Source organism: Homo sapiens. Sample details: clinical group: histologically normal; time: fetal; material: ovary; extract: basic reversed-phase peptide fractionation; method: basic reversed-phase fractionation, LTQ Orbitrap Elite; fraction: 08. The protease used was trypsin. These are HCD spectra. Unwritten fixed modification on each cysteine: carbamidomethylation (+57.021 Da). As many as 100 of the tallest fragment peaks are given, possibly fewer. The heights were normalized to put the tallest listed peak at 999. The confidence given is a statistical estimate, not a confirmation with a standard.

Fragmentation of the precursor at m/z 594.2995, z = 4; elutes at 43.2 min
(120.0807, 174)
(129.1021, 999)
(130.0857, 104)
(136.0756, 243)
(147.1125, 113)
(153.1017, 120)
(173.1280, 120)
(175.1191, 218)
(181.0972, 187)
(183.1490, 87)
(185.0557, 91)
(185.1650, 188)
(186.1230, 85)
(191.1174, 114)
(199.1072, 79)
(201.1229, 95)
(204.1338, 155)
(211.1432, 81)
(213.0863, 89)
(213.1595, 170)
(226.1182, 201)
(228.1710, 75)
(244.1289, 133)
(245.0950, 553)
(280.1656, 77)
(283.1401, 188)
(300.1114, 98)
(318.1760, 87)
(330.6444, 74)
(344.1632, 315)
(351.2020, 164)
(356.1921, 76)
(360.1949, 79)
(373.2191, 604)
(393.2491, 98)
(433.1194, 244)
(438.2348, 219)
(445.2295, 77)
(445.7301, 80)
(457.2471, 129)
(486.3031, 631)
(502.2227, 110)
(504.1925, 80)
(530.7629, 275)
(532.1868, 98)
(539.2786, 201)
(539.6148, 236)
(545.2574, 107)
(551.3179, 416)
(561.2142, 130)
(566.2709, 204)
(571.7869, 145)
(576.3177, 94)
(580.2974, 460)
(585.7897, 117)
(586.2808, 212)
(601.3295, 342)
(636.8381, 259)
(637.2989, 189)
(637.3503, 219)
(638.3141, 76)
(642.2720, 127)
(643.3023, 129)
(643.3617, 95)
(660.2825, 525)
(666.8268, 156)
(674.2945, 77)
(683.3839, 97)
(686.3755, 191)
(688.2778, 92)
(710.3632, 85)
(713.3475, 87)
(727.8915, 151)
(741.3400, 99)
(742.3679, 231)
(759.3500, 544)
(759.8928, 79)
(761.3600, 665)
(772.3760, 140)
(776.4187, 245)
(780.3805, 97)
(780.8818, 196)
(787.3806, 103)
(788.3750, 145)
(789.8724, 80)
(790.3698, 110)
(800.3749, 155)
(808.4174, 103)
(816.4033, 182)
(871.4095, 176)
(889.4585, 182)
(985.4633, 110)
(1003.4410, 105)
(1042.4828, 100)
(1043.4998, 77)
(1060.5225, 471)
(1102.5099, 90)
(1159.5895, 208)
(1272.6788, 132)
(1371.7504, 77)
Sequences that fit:
1) VKDSDDVPM[Oxidation]VLVGNKCDLPTR (99%)
Modifications: oxidation on M9; Elemental formula: C99H168N28O35S2; Calculated monoisotopic mass: 2373.1668 Da; Precursor error: +0.9 ppm; Backbone bonds with an ion: 15 of 20; From protein: GTPase NRas (NRAS, P01111); Position in protein: 103-123; Species: Homo sapiens; Order not fixed by the main ion series: V1-K2, D3-D5, G13-N14, P19-T20
Fragment matches:
- y1+, 175.1191
- PT-H2O internal, 181.0972
- VL-CO internal, 185.1650
- PT internal, 199.1072
- b2-NH3+, 211.1432
- VL internal, 213.1595
- b2+, 228.1710
- KD internal, 244.1289
- PM[Oxidation] internal, 245.0950
- b6++, 330.6444
- VPM[Oxidation] internal, 344.1632
- y3-NH3+, 356.1921
- M[Oxidation]VL internal, 360.1949
- y3+, 373.2191
- DSDD internal, 433.1194
- y7++, 445.2295
- y7++ isotope, 445.7301
- PM[Oxidation]VL internal, 457.2471
- y4+, 486.3031
- b9++, 502.2227
- y9++, 530.7629
- y14+++, 539.2786
- y14+++ isotope, 539.6148
- b5+, 545.2574
- y10-NH3++, 571.7869
- y10++, 580.2974
- y5+, 601.3295
- y11++, 636.8381
- b6-H2O+, 642.2720
- b6+, 660.2825
- y12++, 686.3755
- y13-CH4SO++, 727.8915
- b7-H2O+, 741.3400
- b7+, 759.3500
- y13++, 759.8928
- y6+, 761.3600
- y14-CH4SO++, 776.4187
- y14++, 808.4174
- y7+, 889.4585
- b9+, 1003.4410
- y9-NH3+, 1043.4998
- y9+, 1060.5225
- b10+, 1102.5099
- y10+, 1159.5895
- y11+, 1272.6788
- y12+, 1371.7504